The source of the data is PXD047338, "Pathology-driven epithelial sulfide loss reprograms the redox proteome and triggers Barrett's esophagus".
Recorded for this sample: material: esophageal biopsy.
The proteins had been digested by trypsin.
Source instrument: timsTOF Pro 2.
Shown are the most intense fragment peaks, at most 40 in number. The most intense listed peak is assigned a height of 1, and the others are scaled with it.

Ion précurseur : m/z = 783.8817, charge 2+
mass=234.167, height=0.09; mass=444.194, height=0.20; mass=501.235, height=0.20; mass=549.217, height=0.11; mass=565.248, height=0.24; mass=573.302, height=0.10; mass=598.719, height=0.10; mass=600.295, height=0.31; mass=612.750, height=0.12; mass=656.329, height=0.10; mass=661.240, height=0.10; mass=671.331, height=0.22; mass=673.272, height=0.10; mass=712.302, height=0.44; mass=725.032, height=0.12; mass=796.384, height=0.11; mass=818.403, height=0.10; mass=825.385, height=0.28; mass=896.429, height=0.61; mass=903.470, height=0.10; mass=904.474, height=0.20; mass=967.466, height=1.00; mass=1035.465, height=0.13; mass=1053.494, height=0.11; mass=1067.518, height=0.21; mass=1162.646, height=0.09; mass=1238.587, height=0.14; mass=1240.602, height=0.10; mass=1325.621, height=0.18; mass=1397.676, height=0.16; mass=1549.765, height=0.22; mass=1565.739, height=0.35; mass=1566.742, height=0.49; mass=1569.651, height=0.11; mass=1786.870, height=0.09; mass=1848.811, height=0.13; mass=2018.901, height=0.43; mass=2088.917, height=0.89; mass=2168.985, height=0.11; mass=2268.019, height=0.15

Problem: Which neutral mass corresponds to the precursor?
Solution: Taking the proton mass 1.00728 off the m/z and then multiplying by 2 gives 1565.749 Da.

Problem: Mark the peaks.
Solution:
- 967.466: y8
- 896.429: y7
- 712.302: y5
- 600.295: b7
- 825.385: y6
- 565.248: y4
- 671.331: b8
- 501.235: b6
- 1325.621: y12
- 1238.587: y11
- 903.470: y8-CH4SO

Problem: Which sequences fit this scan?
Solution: GLASGDVAAIFM(ox)ENR
Est. probability: 99%
Next best: none